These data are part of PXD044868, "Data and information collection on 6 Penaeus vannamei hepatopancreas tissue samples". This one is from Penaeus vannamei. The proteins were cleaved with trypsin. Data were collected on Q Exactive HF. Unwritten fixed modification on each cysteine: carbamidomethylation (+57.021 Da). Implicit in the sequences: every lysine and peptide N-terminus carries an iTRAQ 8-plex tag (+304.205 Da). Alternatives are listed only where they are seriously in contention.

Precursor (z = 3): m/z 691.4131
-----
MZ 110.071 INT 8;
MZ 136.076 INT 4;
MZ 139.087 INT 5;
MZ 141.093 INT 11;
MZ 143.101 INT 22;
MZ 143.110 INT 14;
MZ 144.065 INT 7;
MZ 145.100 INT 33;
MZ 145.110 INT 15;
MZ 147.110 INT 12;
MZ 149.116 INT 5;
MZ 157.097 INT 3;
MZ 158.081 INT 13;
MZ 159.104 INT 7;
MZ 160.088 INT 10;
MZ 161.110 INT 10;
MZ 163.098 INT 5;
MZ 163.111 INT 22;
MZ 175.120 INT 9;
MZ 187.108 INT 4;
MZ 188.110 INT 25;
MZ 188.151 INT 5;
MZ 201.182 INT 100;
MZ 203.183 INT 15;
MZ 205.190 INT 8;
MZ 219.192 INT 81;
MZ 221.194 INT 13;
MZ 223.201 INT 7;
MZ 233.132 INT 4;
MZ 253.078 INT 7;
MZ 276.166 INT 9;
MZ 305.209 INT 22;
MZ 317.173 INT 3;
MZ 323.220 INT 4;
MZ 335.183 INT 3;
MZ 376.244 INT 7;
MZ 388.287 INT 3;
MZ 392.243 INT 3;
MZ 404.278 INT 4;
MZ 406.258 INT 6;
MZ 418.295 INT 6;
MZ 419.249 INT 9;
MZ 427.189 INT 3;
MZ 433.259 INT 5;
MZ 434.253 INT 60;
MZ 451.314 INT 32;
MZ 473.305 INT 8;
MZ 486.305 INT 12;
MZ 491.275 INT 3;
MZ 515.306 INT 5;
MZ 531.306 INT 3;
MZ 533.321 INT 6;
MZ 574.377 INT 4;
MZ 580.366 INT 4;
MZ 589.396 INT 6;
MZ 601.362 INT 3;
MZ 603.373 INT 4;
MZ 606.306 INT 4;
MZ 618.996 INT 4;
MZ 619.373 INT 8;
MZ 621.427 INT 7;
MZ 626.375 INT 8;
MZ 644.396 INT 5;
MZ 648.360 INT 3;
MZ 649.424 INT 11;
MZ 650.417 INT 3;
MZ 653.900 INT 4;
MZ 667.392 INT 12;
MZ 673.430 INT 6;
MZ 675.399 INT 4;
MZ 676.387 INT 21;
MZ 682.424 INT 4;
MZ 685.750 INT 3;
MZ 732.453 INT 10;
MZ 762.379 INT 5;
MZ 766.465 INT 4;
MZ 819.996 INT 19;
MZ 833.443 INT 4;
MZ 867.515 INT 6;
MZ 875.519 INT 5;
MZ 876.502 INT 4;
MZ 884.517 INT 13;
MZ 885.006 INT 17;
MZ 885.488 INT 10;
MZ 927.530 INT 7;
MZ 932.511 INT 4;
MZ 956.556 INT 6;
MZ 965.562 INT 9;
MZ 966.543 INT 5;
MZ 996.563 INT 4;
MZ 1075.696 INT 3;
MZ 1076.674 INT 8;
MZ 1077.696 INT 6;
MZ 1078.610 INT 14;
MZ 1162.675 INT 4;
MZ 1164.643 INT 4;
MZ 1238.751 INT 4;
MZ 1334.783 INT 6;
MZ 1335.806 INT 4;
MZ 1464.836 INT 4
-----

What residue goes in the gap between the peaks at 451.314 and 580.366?
A residue mass of 129.043, that of glutamate (E), matches the observed gap of 129.052.

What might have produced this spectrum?
EPIKETVSEK (99%)

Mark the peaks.
a1 406.26, b1 434.25, y1 451.31, b2 531.31, y2 580.37, b5²⁺ 603.37, b3-H2O 626.38, b3 644.40, b6²⁺ 653.90, y3 667.39, parent-NH3³⁺ 685.75, y4 766.47, y9²⁺ 820.00, y5 867.52, y6 996.56, b4 1076.67

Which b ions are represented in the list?
b1, b2, b3, b4, b5 and b6.

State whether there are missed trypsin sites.
missed=1; after K4.